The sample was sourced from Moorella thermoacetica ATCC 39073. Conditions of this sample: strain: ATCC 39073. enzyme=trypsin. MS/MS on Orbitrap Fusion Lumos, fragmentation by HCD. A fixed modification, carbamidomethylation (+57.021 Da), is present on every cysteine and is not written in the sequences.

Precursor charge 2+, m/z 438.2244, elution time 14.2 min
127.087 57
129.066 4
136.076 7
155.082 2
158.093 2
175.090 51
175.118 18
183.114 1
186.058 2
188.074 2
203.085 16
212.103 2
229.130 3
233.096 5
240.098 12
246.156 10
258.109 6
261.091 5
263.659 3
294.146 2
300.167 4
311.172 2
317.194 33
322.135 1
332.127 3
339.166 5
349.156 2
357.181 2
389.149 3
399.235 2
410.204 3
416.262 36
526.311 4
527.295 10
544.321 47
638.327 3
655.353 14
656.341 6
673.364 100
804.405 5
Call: AMEQVAAR (prob. 0.99)
Modifications: none; Theoretical neutral mass: 874.4331 Da; Error: +1.3 ppm; Bonds covered: 7 of 7; Residues whose order the peaks leave open: none
Assigned peaks: 673.364 [y6], 175.090 [a2], 544.321 [y5], 416.262 [y4], 317.194 [y3], 175.118 [y1], 203.085 [b2], 655.353 [y6-18], 240.098 [internal EQ-18], 527.295 [y5-17], 246.156 [y2], 258.109 [internal EQ], 656.341 [y6-17], 804.405 [y7], 233.096 [internal ME-28], 261.091 [internal ME], 300.167 [y3-17], 229.130 [y2-17], 332.127 [b3], 389.149 [internal MEQ], 158.093 [y1-17], 399.235 [y4-17]